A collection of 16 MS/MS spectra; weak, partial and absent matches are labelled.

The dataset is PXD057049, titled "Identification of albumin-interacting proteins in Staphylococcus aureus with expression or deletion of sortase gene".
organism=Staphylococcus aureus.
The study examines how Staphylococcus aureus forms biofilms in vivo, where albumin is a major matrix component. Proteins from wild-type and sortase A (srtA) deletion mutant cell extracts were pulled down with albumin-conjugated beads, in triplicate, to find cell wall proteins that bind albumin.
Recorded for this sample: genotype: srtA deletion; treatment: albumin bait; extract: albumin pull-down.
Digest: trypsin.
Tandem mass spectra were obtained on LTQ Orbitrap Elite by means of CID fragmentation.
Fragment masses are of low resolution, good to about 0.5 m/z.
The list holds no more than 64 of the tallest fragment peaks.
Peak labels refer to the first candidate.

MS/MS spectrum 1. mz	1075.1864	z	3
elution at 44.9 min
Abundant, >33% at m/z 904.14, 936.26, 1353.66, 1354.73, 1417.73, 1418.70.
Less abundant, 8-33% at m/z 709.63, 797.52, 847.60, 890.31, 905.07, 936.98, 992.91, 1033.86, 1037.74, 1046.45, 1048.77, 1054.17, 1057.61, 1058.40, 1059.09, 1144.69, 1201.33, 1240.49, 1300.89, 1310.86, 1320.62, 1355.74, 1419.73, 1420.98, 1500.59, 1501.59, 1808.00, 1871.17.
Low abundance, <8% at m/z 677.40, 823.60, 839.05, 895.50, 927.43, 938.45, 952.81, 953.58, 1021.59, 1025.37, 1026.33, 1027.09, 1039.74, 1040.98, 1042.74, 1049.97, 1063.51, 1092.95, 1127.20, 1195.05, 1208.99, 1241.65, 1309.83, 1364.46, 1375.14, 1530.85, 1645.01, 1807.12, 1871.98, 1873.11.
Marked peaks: none
Sequence: no confident match
Observed mass: 3222.537 Da

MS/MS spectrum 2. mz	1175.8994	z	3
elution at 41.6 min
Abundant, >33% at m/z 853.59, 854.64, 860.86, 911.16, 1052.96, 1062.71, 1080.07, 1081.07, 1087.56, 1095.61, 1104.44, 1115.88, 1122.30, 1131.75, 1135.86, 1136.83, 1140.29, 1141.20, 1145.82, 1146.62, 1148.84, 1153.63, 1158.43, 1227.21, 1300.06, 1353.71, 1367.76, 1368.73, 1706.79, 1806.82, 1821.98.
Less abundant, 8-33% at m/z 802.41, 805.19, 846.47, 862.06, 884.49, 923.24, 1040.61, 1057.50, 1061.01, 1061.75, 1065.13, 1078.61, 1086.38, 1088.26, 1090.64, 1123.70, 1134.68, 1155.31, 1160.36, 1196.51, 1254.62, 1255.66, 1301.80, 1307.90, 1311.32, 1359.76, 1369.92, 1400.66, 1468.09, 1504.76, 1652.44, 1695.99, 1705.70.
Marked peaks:
805.19  y14^2+
853.59  y15^2+
911.16  b16^2+
1040.61  a9
1080.07  y19^2+
1136.83  y20^2+
1254.62  b11
1367.76  b12
1368.73  b12 isotope
1705.70  y15
Sequence: SHC(+57.02)IAEVE(+14.02)KDAIPENLPPLTADFAEDKDVC(+57.02)K
Match probability: 0.10
Alternatives: SHC(+57.02)IAE(+14.02)VEKDAIPENLPPLTADFAEDKDVC(+57.02)K [0.10]; SHC(+57.02)IAEVEKD(+14.02)AIPENLPPLTADFAEDKDVC(+57.02)K [0.10]; anything else [0.70]
The site of the modification is ambiguous.
Observed mass: 3524.676 Da

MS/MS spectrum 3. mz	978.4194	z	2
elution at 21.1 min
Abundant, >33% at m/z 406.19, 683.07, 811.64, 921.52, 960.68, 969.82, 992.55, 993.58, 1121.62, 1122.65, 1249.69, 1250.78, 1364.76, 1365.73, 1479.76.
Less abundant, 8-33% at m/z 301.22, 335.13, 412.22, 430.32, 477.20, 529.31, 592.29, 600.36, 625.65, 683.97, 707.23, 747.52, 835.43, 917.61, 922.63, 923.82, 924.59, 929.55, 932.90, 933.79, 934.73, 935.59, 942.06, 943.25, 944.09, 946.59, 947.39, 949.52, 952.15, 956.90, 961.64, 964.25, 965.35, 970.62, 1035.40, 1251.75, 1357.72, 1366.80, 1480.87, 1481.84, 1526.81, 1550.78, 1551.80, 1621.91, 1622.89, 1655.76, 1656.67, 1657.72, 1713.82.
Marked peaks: none
Sequence: no peptide assigned
Observed mass: 1954.824 Da

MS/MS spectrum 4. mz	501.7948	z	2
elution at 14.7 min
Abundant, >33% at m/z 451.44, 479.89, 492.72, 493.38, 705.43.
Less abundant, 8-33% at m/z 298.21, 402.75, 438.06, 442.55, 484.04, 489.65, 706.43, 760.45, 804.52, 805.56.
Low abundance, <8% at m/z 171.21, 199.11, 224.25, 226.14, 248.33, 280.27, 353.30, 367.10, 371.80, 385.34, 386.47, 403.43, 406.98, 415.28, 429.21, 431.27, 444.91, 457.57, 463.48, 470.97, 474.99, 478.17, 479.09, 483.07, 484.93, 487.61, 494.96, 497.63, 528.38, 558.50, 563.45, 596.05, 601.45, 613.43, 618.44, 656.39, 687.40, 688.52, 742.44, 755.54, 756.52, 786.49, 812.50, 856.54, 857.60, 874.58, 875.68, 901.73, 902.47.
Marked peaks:
171.21  a2
199.11  b2
248.33  y2
280.27  b3-H2O
298.21  b3
385.34  b4
402.75  y7^2+
442.55  y8-H2O^2+
451.44  y8^2+
492.72  parent-H2O^2+
528.38  b5
601.45  y5-NH3
618.44  y5
656.39  b6
687.40  y6-H2O
705.43  y6
706.43  y6 isotope
755.54  b7
786.49  y7-H2O
804.52  y7
856.54  b8
857.60  b8 isotope
Sequence: TPVSE(+14.02)KVTK
Match probability: 0.80
Alternatives: TPVSEK(+14.02)VTK [0.10]
The site of the modification is ambiguous.
Protein match: Albumin (ALB, P02769)
Protein positions: 490-498
Observed mass: 1001.575 Da

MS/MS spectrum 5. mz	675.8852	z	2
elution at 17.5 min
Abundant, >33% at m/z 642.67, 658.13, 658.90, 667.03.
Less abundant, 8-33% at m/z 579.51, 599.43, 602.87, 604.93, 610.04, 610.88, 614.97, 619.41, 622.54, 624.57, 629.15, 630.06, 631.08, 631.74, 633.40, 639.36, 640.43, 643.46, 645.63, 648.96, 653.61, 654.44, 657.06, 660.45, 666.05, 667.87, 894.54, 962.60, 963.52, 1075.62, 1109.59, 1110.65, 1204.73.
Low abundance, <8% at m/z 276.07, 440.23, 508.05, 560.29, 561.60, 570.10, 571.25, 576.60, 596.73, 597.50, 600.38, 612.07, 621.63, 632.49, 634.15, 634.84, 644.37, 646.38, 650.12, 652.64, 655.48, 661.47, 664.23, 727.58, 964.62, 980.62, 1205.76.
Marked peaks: none
Sequence: no confident match
Observed mass: 1349.756 Da

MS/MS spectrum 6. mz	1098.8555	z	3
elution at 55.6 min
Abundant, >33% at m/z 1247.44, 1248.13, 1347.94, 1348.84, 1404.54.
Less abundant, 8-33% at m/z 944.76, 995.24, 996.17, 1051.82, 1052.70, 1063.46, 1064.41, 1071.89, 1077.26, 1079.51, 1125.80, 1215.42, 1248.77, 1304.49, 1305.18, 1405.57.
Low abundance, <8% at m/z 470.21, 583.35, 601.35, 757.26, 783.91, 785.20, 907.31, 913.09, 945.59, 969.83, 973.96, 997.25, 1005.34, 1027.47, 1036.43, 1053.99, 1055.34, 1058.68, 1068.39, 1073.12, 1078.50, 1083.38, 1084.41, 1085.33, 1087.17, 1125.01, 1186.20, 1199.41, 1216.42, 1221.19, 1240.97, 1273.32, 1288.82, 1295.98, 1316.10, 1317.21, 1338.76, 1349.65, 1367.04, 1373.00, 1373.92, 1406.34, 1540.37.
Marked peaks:
470.21  b5-H2O
601.35  b6
944.76  y16^2+
995.24  y17^2+
1036.43  y9-H2O
1051.82  y18^2+
1125.01  y19^2+
1221.19  b22^2+
1247.44  y21^2+
1304.49  y22^2+
1347.94  y23^2+
1404.54  y24^2+
Sequence: SEN(+0.98)GVISNPFFLTPEESVYEAEALM(+15.99)GKYR
Match probability: 0.30
Alternatives: anything else [0.70]
Observed mass: 3293.545 Da

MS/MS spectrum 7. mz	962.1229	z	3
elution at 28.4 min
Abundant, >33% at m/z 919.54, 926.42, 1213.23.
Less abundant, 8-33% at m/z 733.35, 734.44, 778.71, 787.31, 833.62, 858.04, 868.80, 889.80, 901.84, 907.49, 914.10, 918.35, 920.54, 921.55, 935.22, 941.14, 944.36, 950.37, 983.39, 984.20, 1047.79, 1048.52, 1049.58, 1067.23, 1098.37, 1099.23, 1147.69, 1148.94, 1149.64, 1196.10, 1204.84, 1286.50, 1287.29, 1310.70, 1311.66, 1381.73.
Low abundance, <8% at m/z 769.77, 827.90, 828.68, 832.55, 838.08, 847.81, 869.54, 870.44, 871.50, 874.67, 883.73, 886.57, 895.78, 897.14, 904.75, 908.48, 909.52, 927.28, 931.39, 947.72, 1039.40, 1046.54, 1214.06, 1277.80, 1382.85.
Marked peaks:
734.44  y7
833.62  y8
909.52  b18-H2O^2+
919.54  y26^3+
920.54  y9
921.55  y9 isotope
984.20  y19^2+
1046.54  b11
1049.58  y10
1067.23  b21-H2O^2+
1213.23  y23^2+
1286.50  y24^2+
1311.66  y12
Sequence: AGAIM(+15.99)QTTQGAYGHVAYVESVNSN(+0.98)GSVR
Match probability: 0.65
Alternatives: AGAIM(+15.99)QTTQGAYGHVAYVESVN(+0.98)SNGSVR [0.15]; anything else [0.20]
The site of the modification is ambiguous.
Observed mass: 2883.347 Da

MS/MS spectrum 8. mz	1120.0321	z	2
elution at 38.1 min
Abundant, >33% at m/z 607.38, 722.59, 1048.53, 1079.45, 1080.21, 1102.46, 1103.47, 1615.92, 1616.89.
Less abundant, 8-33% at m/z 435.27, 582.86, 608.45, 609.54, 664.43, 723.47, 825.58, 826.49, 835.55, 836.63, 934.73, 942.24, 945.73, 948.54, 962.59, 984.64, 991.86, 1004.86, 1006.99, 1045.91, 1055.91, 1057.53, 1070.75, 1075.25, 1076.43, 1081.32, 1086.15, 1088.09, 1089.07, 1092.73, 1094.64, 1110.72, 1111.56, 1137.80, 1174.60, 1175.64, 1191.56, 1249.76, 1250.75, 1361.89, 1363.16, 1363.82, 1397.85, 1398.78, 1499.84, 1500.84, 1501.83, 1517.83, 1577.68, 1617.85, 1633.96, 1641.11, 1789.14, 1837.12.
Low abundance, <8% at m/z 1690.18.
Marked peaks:
435.27  y3
607.38  y5
608.45  y5 isotope
722.59  y6
723.47  y6 isotope
825.58  b7-NH3
835.55  y7
934.73  y8
942.24  y16^2+
1048.53  y9
1174.60  b10-NH3
1191.56  b10
1250.75  y11
1397.85  y12
1499.84  b13-H2O
1500.84  b13-NH3
1501.83  b13-NH3 isotope
1517.83  b13
Sequence: QVEKDLEM(+15.99)SDNVLN(+0.98)GDLFR
Match probability: 0.95
Alternatives: -
Chemical formula: C94H151N25O36S
Theoretical neutral mass: 2238.0474 Da
Matched intensity: 32%
Protein match: Lipoteichoic acid synthase (ltaS, Q99VQ4)
Protein positions: 601-619
Observed mass: 2238.050 Da
Order taken from the database: Q1-E3, K4-E7, S9-D10, G15-D16, L17-R19

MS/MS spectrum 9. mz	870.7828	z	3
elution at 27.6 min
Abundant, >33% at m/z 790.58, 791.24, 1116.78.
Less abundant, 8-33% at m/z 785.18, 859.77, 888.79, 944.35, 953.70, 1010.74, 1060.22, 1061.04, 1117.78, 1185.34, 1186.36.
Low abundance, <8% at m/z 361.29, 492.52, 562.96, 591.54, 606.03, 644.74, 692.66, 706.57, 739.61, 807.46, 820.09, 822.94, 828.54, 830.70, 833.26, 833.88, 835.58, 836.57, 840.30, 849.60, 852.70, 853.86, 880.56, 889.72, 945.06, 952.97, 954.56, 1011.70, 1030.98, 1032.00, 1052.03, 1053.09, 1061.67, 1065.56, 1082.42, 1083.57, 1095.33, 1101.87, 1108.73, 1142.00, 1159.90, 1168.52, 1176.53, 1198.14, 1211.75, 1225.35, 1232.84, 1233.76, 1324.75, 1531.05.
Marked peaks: none
Sequence: not identified
Observed mass: 2609.327 Da

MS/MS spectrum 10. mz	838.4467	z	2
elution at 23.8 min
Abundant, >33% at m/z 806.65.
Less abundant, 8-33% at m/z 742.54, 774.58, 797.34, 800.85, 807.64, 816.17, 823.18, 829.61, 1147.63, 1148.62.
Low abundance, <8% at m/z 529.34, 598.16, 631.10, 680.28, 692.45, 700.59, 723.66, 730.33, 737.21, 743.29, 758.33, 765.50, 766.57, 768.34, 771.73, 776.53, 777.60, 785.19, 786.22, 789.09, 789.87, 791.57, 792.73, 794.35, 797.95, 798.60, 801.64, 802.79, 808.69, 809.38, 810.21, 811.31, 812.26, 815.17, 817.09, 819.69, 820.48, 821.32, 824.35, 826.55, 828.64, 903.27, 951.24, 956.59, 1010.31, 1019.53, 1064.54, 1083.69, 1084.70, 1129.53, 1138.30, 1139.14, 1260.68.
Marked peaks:
529.34  b5
680.28  y5
774.58  y12^2+
800.85  y13-H2O^2+
809.38  y6
829.61  parent-H2O^2+
1129.53  y9-H2O
1147.63  y9
1148.62  y9 isotope
1260.68  y10
Sequence: GAC(+71.04)LLPKIETM(+15.99)REK
Match probability: 0.75
Alternatives: anything else [0.25]
Observed mass: 1674.879 Da

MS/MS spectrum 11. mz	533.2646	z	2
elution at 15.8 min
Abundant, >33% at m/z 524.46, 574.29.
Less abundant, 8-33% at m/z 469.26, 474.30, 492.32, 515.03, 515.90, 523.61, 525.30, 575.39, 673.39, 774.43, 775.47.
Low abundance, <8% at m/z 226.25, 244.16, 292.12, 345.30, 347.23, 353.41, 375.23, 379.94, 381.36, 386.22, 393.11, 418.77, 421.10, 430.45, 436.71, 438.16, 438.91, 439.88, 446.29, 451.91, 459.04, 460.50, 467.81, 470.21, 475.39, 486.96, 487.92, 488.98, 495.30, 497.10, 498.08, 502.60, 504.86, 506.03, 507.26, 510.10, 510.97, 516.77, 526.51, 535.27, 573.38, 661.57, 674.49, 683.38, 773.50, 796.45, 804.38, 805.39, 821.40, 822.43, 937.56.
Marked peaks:
244.16  y2
292.12  b3
345.30  y3
375.23  b4-H2O
393.11  b4
469.26  y8^2+
474.30  b5-H2O
475.39  b5-H2O isotope
492.32  b5
524.46  parent-H2O^2+
574.29  y5
575.39  y5 isotope
673.39  y6
674.49  y6 isotope
774.43  y7
775.47  y7 isotope
804.38  b8-H2O
Sequence: AGYTVN(+0.98)NTPK
Match probability: 0.60
Alternatives: AGYTVNN(+0.98)TPK [0.35]
The site of the modification is ambiguous.
Protein match: Staphylococcal secretory antigen ssaA2 (ssaA2, Q99RX4)
Protein positions: 200-209
Observed mass: 1064.515 Da

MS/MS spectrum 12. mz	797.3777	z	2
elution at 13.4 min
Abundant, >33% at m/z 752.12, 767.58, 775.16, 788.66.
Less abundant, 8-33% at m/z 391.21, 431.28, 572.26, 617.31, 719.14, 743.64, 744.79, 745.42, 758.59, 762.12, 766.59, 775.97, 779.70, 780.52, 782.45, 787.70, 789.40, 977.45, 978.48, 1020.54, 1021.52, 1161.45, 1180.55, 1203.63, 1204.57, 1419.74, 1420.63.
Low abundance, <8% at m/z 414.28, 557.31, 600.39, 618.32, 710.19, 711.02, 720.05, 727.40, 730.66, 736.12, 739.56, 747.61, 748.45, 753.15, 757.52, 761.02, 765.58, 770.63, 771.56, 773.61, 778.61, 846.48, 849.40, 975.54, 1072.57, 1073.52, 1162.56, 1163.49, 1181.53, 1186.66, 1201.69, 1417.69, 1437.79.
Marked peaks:
391.21  y3
414.28  b4
557.31  b5-NH3
600.39  y5-NH3
617.31  y5
618.32  y5 isotope
727.40  y6-H2O
745.42  y6
748.45  b6
788.66  parent-H2O^2+
846.48  y7
849.40  b7
977.45  b8
978.48  b8 isotope
1020.54  y8
1021.52  y8 isotope
1163.49  y9-NH3
1180.55  y9
1181.53  y9 isotope
1186.66  b10-NH3
1203.63  b10
1204.57  b10 isotope
1419.74  b12
1437.79  y11
Sequence: VGTRC(+57.02)C(+71.04)TKPESER
Match probability: 0.90
Alternatives: -
Chemical formula: C62H108N22O23S2
Theoretical neutral mass: 1592.7399 Da
Matched intensity: 43%
Protein match: Albumin (ALB, P02769)
Protein positions: 456-468
Observed mass: 1592.741 Da
Order taken from the database: V1-G2, T3-R4, P9-E10, S11-E12

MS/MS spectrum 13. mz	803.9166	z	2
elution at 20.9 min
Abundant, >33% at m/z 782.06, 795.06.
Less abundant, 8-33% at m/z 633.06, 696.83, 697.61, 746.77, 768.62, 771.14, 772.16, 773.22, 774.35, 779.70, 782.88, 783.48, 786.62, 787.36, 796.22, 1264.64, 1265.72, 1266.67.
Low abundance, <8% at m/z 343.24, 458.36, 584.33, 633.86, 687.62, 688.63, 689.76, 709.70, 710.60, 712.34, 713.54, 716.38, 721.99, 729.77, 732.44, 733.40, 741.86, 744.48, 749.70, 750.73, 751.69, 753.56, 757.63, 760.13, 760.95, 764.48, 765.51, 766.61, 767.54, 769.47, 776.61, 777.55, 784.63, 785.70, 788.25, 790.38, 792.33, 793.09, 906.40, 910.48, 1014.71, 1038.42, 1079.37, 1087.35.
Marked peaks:
343.24  b3
584.33  y9^2+
633.06  y10^2+
696.83  y11^2+
697.61  b6
753.56  y12^2+
795.06  parent-H2O^2+
910.48  y7
1038.42  y8
1264.64  y10
1265.72  y10 isotope
Sequence: TLKPEKDGLFC(+71.04)ER
Match probability: 0.65
Alternatives: anything else [0.35]
Observed mass: 1605.819 Da

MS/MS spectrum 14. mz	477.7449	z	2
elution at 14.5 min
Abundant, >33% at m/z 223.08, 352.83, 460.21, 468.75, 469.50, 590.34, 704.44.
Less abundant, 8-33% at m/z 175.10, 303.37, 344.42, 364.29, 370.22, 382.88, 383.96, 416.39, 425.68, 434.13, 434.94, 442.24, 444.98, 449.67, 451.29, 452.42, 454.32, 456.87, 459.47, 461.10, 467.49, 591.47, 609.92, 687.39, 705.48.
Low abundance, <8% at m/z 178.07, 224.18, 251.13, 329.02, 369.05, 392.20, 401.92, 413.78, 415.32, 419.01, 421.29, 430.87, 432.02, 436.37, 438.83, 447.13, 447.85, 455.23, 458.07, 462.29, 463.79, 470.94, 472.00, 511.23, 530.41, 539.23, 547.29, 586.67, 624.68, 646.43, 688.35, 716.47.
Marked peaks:
175.10  y1
223.08  a2
251.13  b2
303.37  y2
352.83  y5^2+
416.39  y3
468.75  parent-H2O^2+
539.23  b4
590.34  y4
591.47  y4 isotope
687.39  y5-NH3
688.35  y5-NH3 isotope
704.44  y5
705.48  y5 isotope
Sequence: SYNC(+71.04)LKR
Match probability: 0.75
Alternatives: anything else [0.25]
Observed mass: 953.475 Da

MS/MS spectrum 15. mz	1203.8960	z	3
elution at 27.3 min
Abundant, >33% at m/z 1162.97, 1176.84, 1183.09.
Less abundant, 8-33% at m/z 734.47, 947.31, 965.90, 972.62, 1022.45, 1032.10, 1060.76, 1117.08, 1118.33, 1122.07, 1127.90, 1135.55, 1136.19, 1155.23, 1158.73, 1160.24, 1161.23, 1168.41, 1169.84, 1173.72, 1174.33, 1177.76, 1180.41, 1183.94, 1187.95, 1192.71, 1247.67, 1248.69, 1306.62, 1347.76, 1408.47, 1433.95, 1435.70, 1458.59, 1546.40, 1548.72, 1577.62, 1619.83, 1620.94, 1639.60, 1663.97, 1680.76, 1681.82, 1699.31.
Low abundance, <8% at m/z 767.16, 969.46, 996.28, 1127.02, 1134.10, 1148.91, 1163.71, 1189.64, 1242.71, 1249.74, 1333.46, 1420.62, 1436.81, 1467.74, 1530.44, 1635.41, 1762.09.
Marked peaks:
734.47  y8
767.16  y16^2+
965.90  y20^2+
972.62  y10
996.28  b18^2+
1117.08  b33^3+
1247.67  y13
1248.69  y13 isotope
1306.62  b12
1433.95  y15
1435.70  b13
1436.81  b13 isotope
1548.72  y30^2+
1577.62  y31^2+
1619.83  y17
1620.94  y17 isotope
1680.76  b15
Sequence: TLLEGEESRM(+15.99)SGEC(+71.04)APNVSVSVSTSHTTISGGGSR
Match probability: 0.35
Alternatives: anything else [0.65]
Observed mass: 3608.666 Da

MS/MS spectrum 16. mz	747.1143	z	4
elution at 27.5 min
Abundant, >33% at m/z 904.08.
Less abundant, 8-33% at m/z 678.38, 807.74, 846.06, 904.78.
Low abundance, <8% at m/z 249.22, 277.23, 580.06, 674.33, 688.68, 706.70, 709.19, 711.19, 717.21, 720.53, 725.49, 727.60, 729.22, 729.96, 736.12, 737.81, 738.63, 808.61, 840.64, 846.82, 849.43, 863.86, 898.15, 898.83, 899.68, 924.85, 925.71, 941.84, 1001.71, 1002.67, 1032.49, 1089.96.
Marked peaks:
249.22  a2
904.08  y22^3+ or b22^3+
Sequence: YIC(+57.02)E(+14.02)NQDSISSKLKEC(+57.02)C(+57.02)EKPLLEK
Match probability: 0.15
Alternatives: YIC(+57.02)ENQD(+14.02)SISSKLKEC(+57.02)C(+57.02)EKPLLEK [0.15]; anything else [0.70]
The site of the modification is ambiguous.
Observed mass: 2984.428 Da